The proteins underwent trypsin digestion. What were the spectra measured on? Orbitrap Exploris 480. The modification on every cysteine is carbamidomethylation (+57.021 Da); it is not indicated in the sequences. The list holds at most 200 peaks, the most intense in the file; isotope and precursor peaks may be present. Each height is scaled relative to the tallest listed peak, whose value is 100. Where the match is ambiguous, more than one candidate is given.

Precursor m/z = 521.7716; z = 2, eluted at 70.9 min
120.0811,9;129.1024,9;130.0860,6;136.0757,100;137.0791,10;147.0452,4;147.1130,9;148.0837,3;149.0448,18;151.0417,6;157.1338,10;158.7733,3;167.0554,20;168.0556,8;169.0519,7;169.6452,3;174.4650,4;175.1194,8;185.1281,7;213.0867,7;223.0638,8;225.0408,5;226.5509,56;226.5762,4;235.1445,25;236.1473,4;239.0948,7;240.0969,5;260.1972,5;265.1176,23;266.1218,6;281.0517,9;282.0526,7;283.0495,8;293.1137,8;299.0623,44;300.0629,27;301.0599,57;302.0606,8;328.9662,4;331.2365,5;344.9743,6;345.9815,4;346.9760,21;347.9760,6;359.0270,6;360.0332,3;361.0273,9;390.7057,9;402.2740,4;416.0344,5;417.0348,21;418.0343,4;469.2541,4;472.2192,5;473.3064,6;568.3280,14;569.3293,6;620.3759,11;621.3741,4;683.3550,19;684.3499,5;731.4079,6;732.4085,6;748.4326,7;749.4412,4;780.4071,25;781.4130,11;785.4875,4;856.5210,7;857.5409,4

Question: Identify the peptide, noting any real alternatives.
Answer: YVPDVFFR
Reliability: very strong, 99%

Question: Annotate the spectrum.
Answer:
imm F	120.0811
imm Y	136.0757
imm Y+i	137.0791
y1	175.1194
a2	235.1445
a2+i	236.1473
y6²⁺	390.7057
y3	469.2541
y4	568.3280
y4+i	569.3293
y5	683.3550
y6	780.4071
y6+i	781.4130

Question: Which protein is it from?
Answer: Nuclear protein localization protein 4 (DAEQUDRAFT_731234, A0A165MDS0, Daedalea quercina), residues 436 to 443 (not unique: other genes encoding it, 1).

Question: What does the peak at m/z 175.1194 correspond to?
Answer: The peak at m/z 175.1194 is y1: the last residue (R), charge 1+.

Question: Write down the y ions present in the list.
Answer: y1, y3, y4, y5 and y6.